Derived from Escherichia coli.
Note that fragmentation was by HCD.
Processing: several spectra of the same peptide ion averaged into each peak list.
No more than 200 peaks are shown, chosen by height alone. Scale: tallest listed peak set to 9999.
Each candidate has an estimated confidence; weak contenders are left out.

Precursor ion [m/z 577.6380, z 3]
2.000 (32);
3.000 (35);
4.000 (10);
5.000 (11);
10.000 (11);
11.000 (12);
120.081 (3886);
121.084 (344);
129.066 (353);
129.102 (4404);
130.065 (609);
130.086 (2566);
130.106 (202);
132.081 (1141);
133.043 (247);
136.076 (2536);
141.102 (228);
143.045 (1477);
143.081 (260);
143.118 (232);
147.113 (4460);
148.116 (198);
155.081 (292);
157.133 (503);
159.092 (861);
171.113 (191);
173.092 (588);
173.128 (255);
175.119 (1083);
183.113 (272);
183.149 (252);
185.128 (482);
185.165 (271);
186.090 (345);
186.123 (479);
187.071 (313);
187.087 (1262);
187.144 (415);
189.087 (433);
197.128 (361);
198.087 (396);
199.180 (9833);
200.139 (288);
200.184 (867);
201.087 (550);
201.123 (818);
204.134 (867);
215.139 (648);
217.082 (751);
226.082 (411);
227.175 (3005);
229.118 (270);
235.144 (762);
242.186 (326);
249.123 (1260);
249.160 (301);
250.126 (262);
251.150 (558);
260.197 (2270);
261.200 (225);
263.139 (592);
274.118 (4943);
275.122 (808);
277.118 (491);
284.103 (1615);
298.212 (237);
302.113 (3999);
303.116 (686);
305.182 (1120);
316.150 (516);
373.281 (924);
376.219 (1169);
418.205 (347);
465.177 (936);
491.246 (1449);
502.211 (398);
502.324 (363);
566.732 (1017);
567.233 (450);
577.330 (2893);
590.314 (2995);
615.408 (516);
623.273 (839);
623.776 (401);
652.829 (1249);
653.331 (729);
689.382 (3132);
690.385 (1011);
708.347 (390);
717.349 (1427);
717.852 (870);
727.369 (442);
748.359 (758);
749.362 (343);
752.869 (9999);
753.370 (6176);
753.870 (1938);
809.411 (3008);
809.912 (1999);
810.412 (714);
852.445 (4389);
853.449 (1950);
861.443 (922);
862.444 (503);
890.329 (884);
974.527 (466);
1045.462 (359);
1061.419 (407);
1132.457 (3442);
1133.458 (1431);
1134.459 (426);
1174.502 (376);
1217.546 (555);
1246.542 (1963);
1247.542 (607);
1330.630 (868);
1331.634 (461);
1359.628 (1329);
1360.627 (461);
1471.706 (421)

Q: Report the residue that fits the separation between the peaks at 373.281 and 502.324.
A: Gap 129.043: glutamate (E), residue mass 129.043.

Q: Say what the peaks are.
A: y1-H2O 129.102 | y1-NH3 130.086 | y1-H2O iso1 130.106 | immonium C(cam) 133.043 | y1 147.113 | y1 iso1 148.116 | y3^2 187.144 | a2 199.180 | a2 iso1 200.184 | b2 227.175 | y2-H2O 242.186 | y2 260.197 | y2 iso1 261.200 | b3 298.212 | y3 373.281 | y4 502.324 | y5 615.408 | y10^2 652.829 | y10^2 iso1 653.331 | y11-H2O^2 708.347 | y11^2 717.349 | y11^2 iso1 717.852 | y12^2 752.869 | y12^2 iso1 753.370 | y12^2 iso2 753.870 | y13^2 809.411 | y13^2 iso1 809.912 | y13^2 iso2 810.412 | b12 1471.706

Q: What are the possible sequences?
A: LLAEC[Carbamidomethyl]EERDIELIK
Probability correct: 0.99